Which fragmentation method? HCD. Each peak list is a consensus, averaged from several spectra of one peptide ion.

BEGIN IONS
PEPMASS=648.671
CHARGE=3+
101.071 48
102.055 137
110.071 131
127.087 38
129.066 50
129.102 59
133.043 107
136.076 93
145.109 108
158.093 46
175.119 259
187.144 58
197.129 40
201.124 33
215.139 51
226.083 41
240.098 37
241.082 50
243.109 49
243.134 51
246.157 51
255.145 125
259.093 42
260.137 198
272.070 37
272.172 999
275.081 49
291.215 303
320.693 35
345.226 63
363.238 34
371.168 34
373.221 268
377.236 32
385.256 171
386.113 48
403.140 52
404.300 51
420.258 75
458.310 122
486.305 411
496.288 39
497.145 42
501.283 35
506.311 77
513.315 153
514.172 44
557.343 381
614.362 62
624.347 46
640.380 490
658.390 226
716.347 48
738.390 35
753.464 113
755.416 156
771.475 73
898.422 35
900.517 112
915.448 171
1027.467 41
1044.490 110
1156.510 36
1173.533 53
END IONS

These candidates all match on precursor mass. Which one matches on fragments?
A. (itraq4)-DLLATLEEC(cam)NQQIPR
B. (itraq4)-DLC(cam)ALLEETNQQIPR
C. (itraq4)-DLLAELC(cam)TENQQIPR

(itraq4)-DLLATLEEC(cam)NQQIPR, listed as A. For the b and y ions, the match counts are 15 for A, 7 for B and 9 for C.

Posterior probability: 99%
Assignments:
272.172: y2
640.380: b5-H2O
486.305: b3
557.343: b4
373.221: b2
175.119: y1
658.390: b5
260.137: b1
385.256: y3
915.448: y7
755.416: y6
513.315: y4
102.055: immonium E
255.145: y2-NH3
458.310: a3
753.464: b6-H2O
900.517: b7
1044.490: y8
145.109: whole tag
133.043: immonium C(cam)
771.475: b6
345.226: a2
187.144: int. TL-CO
1173.533: y9
403.140: int. C(cam)NQ
243.134: int. LE
215.139: int. TL
241.082: int. EE-H2O
275.081: int. C(cam)N
243.109: int. NQ
101.071: immonium Q
158.093: y1-NH3
624.347: y5-NH3
259.093: int. EE
1027.467: y8-NH3
197.129: int. TL-H2O
496.288: y4-NH3
1156.510: y9-NH3
738.390: y6-NH3
898.422: y7-NH3
371.168: int. NQQ